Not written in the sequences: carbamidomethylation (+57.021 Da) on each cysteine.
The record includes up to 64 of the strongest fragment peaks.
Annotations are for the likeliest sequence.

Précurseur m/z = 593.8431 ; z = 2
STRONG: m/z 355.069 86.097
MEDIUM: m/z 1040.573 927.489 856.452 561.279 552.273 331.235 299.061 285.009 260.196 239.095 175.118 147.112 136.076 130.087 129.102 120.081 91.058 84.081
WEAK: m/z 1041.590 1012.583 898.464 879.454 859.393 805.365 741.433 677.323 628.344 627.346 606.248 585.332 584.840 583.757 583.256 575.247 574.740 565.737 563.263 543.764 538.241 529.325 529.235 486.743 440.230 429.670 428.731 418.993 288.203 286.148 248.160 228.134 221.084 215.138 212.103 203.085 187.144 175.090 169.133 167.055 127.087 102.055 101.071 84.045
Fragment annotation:
ion	m/z
y(1)+	147.112
y(2)+	260.196
y(3)+	331.235
y(10)++	529.325
b(2)+	286.148
b(6)+	628.344
b(7)+	741.433
b(8)+	856.452
b(8)++	428.731
b(9)+	927.489
b(10)+	1040.573
y(1)-H2O+	129.102
y(1)-NH3+	130.087
a(1)+	102.055
a(10)+	1012.583
p-H2O++	584.840
p-NH3++	585.332
imm(E-H2O)	84.045
imm(K-NH3)	84.081
imm(L/I)	86.097
Likeliest peptide: ERLSAAIDALK, very high, 99%
Mods: none
Formula: C51H91N15O17
Monoisotopic mass: 1185.6717 Da
Intensity explained: 42%
Cleavages seen: 7 of 10
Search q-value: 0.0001
Species: Bacillus atrophaeus
Measured neutral mass: 1185.672 Da

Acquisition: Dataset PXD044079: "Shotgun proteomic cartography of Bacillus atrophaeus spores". The material is from Bacillus atrophaeus ATCC 9372. Peptides were generated by digestion with trypsin. The measurements were made on Q Exactive HF.